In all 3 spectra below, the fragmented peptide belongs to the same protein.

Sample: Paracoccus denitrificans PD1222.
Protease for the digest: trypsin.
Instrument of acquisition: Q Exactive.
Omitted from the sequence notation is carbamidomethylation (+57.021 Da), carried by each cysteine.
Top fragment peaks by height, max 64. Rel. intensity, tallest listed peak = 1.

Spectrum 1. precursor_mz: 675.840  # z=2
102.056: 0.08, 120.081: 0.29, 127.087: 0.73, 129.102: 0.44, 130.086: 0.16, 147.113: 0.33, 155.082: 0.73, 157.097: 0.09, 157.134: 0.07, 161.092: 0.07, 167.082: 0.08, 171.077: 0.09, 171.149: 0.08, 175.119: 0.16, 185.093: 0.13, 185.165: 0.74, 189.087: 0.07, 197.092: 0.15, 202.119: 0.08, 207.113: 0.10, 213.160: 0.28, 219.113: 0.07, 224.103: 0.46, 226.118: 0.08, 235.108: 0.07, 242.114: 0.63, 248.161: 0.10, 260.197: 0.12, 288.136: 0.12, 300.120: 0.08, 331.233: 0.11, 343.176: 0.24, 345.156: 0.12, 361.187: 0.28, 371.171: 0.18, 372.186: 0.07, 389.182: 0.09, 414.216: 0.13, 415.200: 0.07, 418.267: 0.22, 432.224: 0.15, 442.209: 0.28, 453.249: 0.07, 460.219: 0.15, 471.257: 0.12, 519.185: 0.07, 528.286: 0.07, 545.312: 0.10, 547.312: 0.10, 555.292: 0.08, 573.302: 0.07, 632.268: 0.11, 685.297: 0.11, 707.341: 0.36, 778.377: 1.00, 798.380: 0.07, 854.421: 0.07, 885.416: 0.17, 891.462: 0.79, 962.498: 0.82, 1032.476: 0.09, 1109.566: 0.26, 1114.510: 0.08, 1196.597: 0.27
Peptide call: GPSFAIACESALK, very strong, 99%
Ion assignments:
102.056,imm E
120.081,imm F
127.087,a2
129.102,y1-H2O
130.086,y1-NH3
147.113,y1
155.082,b2
157.097,internal-PS-CO
167.082,internal-PS-H2O
185.093,internal-PS
207.113,internal-SF-CO
219.113,internal-FA
224.103,b3-H2O
235.108,internal-SF
242.114,b3
260.197,y2
331.233,y3
361.187,a4
371.171,b4-H2O
389.182,b4
418.267,y4
432.224,a5
442.209,b5-H2O
460.219,b5
545.312,a6
547.312,y5
555.292,y10(2+)
573.302,b6
707.341,y6
778.377,y7
891.462,y8
962.498,y9
1109.566,y10
1196.597,y11

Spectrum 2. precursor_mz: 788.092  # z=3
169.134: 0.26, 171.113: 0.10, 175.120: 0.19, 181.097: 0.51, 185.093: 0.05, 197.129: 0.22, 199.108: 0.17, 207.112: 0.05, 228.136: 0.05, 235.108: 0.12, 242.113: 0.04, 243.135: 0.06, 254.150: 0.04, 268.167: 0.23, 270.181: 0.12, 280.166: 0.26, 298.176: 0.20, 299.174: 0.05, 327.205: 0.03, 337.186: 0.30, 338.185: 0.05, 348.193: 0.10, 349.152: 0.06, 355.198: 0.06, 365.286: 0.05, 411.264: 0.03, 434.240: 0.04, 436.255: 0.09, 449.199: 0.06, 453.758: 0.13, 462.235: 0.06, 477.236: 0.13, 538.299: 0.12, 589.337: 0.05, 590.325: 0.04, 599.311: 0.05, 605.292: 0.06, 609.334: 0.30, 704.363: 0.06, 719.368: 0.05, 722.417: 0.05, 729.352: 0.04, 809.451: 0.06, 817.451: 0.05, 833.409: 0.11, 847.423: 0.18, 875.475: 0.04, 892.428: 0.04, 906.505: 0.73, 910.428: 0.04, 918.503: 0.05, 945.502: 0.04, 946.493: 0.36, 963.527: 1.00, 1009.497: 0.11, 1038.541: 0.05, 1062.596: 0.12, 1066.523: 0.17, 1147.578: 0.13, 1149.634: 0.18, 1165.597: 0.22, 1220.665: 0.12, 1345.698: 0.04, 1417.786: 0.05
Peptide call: YAIELEAGVPVASVGPSIASIYR, very strong, 99%
Ion assignments:
169.134,internal-VP-CO
171.113,internal-VA
175.120,y1
185.093,internal-PS
197.129,internal-VP
207.112,a2
228.136,internal-AGV
235.108,b2
242.113,internal-GPS
243.135,internal-IE
254.150,internal-GVP
268.167,internal-PVA
280.166,internal-PSI-H2O
298.176,internal-PSI
338.185,y2
348.193,b3
355.198,internal-PVAS
434.240,y3-NH3
453.758,y8(2+)
477.236,b4
538.299,y4
590.325,b5
609.334,y5
719.368,b6
722.417,y6
809.451,y7
847.423,b8
906.505,y8
946.493,b9
963.527,y9
1062.596,y10
1149.634,y11
1220.665,y12

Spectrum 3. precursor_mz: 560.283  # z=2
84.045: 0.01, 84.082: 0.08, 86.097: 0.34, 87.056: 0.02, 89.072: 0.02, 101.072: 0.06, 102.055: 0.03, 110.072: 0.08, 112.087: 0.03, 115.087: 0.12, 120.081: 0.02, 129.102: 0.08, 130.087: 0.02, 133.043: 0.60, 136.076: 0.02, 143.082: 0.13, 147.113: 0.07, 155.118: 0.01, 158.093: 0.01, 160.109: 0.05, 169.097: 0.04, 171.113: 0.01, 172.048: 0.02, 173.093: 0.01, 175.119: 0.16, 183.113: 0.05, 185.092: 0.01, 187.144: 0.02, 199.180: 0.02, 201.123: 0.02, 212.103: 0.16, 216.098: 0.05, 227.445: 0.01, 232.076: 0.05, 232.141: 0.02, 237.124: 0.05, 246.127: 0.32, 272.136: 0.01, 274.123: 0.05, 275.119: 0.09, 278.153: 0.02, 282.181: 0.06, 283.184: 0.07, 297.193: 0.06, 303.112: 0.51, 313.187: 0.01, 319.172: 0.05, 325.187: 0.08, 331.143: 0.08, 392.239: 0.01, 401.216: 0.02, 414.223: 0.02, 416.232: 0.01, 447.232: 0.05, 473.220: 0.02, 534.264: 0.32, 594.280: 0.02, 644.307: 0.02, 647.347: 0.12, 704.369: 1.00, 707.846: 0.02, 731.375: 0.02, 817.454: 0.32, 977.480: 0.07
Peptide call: AACIGISQSGR, very strong, 99%
Ion assignments:
84.045,imm Q-NH3
86.097,imm L/I
101.072,imm Q
112.087,imm R-NH3
115.087,a2
133.043,imm C(cam)
143.082,b2
158.093,y1-NH3
171.113,internal-IG
175.119,y1
183.113,internal-IS-H2O
201.123,internal-IS
216.098,internal-SQ
232.076,internal-AC
232.141,y2
246.127,internal-CI-CO
274.123,internal-CI
275.119,a3
303.112,b3
319.172,y3
331.143,internal-CIG
447.232,y4
473.220,b5
534.264,y5
647.347,y6
704.369,y7
817.454,y8
977.480,y9

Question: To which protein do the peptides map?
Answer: Glutamine--fructose-6-phosphate transaminase (Pden_2476, A1B4W9).

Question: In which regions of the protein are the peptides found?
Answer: YAIELEAGVPVASVGPSIASIYR (60-82), AACIGISQSGR (90-100), GPSFAIACESALK (211-223).

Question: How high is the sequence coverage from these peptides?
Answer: 47 of 341 residues, which is 14%.